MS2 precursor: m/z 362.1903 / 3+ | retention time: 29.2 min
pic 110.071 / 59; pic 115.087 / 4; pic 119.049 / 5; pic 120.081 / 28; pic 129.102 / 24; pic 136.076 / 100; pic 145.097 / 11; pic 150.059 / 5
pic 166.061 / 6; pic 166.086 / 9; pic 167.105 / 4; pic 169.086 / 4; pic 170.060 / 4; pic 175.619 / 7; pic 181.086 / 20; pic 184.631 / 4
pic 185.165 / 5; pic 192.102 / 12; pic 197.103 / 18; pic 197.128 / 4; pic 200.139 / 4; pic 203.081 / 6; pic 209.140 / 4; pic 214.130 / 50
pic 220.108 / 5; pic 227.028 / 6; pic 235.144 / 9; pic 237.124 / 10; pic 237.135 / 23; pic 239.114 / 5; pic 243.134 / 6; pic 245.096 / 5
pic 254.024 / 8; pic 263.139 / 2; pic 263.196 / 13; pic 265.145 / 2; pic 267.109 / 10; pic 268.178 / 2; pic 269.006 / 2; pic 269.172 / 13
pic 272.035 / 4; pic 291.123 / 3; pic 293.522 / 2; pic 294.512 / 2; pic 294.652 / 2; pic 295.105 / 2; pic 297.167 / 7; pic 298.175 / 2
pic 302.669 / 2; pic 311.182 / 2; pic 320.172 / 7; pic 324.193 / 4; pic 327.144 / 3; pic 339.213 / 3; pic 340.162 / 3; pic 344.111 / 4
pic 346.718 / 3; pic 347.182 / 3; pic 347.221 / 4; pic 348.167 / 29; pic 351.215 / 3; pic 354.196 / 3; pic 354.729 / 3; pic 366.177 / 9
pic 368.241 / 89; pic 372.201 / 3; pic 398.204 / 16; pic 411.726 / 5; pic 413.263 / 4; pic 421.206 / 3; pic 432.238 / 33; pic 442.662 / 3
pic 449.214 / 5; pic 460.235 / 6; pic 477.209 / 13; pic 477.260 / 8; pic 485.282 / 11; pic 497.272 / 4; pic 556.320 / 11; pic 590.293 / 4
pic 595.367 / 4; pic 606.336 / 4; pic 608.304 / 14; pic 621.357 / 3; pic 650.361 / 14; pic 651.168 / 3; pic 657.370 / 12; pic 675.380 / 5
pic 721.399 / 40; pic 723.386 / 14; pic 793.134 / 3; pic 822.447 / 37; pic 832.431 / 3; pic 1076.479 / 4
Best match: GRM[Oxidation]VQVHEL 0.98
Modifications: oxidation on M3
Molecular formula: C45H77N15O14S
Cleavages seen: 5 of 8
Observed mass: 1083.549 Da
Fragment matches:
- 110.071: H immonium
- 181.086: b3^2
- 197.103: b2-NH3
- 214.130: b2
- 243.134: y2-H2O
- 294.652: b5^2
- 297.167: b3-CH4SO
- 398.204: y3
- 432.238: a4
- 460.235: b4
- 497.272: y4
- 608.304: y5-NH3

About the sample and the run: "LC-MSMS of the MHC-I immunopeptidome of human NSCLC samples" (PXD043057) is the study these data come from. Organism(s): Homo sapiens. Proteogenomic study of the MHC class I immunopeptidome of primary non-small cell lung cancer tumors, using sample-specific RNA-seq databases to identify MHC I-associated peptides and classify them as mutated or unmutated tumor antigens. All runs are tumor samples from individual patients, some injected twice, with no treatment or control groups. Recorded for this sample: material: lung tumor tissue; clinical group: non-small cell lung carcinoma; extract: MHC class I immunoprecipitation (W6/32), eluted peptides. Digestion protocol: none (no protease). Run on orbitrap.